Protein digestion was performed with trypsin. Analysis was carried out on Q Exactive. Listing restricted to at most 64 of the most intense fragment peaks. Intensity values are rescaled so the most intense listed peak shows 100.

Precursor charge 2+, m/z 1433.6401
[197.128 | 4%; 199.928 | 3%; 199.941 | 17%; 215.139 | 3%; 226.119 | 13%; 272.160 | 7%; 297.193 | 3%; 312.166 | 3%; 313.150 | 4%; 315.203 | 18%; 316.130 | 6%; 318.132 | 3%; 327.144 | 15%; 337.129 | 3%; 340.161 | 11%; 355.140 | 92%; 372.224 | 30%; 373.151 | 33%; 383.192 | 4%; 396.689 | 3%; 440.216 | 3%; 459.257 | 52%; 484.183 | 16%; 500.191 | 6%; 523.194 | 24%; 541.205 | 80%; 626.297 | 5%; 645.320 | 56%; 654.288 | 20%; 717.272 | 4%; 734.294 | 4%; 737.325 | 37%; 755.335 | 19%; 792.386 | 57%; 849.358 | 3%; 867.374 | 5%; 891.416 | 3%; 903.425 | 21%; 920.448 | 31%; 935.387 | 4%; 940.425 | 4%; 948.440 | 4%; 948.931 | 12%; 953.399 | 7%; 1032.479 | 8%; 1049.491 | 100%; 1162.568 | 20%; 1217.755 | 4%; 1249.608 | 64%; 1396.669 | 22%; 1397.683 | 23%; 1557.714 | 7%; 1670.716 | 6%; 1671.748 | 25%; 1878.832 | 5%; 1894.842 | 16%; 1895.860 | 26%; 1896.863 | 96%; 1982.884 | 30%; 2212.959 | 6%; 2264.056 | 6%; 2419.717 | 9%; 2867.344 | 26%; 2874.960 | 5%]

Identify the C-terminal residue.
The residue is lysine (K).

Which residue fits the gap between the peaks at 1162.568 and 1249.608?
With a residue mass of 87.032, serine (S) matches the gap of 87.040.

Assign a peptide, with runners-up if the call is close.
(-17.03)-QGWEGLTESPQNC(+57.02)FSIEQFGESGPAK - confident

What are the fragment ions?
197.128 → internal LT-H2O
215.139 → internal LT
226.119 → internal PQ
272.160 → internal GLT
297.193 → y3-H2O
313.150 → internal SPQ
315.203 → y3
316.130 → internal WE
318.132 → internal TES
327.144 → a3
337.129 → b3-H2O
340.161 → internal PQN
355.140 → b3
372.224 → y4
373.151 → internal GWE
459.257 → y5
484.183 → b4
500.191 → internal PQNC(+57.02)
523.194 → b5-H2O
541.205 → b5
626.297 → a6
645.320 → y7
654.288 → b6
734.294 → internal PQNC(+57.02)FS
737.325 → b7-H2O
755.335 → b7
792.386 → y8
903.425 → y9-NH3
920.448 → y9
948.440 → y17^2
953.399 → b9-H2O
1049.491 → y10
1162.568 → y11
1249.608 → y12
1396.669 → y13
1397.683 → y13 iso1
1878.832 → y17-NH3
1895.860 → y17
1982.884 → y18

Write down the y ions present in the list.
y3, y4, y5, y7, y8, y9, y10, y11, y12, y13, y17 and y18.